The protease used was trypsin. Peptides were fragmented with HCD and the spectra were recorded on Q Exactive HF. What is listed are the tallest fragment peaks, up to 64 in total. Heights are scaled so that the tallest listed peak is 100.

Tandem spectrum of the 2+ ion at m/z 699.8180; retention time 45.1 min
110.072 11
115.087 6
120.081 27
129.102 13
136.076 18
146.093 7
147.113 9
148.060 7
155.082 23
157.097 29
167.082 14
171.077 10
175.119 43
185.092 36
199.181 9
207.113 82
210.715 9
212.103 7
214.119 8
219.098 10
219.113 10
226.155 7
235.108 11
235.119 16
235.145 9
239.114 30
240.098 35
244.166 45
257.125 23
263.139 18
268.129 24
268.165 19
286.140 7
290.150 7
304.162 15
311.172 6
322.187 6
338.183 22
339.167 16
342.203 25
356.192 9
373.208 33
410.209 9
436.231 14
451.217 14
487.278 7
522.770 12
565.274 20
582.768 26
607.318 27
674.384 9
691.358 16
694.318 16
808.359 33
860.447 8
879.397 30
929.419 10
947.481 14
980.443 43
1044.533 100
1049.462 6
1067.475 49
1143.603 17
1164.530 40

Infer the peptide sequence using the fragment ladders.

With a charge of 2+, the precursor at m/z 699.8180 amounts to 1397.621 Da as a neutral molecule.

y ladder (C-terminus first), start = water + proton (19.018):
y1 175.119: +156.101 = R
y2 322.187: +147.068 = F
y3 436.231: +114.044 = N
y4 565.274: +129.043 = E
y5 694.318: +129.044 = E
y6 808.359: +114.041 = N
y7 879.397: +71.038 = A
y8 980.443: +101.046 = T
y9 1067.475: +87.032 = S
y10 1164.530: +97.055 = P
Last y ion to whole peptide (MH+): 234.10 = a gap consistent with A + Y, or F + S, or H + P

Reading, N- to C-terminus: [234.10 Da]PSTANEENFR (unresolved stretches are given as masses).

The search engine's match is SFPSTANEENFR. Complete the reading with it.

The gap of 234.10 is SF, calculated 234.100.
Total: 1397.621 Da calculated, 1397.621 Da from the precursor.

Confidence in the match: confident, 99%
Ion assignments: a2 (207.113), y9 (1067.475), y8 (980.443), y1 (175.119), y10 (1164.530), y6 (808.359), y7 (879.397), F immonium (120.081), y10^2 (582.768), int. PST-H2O (268.129), y4 (565.274), y5 (694.318), y3 (436.231), b2 (235.108), int. PST (286.140), y2 (322.187), y9-H2O (1049.462)